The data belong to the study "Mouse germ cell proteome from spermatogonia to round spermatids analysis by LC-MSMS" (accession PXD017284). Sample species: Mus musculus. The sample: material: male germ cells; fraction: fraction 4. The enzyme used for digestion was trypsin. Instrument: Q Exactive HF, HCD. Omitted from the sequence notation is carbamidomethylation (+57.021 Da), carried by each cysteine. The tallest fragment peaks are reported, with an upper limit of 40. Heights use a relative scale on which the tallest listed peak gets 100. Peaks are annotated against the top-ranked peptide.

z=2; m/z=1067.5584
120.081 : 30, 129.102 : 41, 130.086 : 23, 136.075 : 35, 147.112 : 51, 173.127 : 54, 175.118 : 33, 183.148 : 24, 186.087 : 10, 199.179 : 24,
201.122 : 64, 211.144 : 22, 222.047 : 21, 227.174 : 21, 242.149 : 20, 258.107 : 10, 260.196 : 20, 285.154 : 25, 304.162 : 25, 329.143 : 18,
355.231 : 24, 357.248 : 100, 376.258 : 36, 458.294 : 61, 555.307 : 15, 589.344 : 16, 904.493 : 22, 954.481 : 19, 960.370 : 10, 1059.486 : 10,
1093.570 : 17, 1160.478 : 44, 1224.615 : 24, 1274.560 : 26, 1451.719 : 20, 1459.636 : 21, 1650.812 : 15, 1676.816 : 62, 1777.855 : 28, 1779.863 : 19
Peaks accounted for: 147.11 (y1); 260.20 (y2); 357.25 (y3); 458.29 (y4); 1093.57 (y10); 1224.62 (y11); 1451.72 (y13); 1650.81 (y15); 1779.86 (y16); 954.48 (y17++); 227.17 (b2); 355.23 (b3); 555.31 (b5); 1676.82 (b15); 1777.86 (b16); 129.10 (y1-H2O); 130.09 (y1-NH3); 199.18 (a2); 183.15 (PL-CO internal); 211.14 (PL internal); 242.15 (LQ internal); 258.11 (QE internal); 329.14 (QEA internal)
Best match: ILQEAQNLMALTNVDTPLK plus a sodium ion in place of a proton (+21.982 Da), site not determined
Confidence: 90%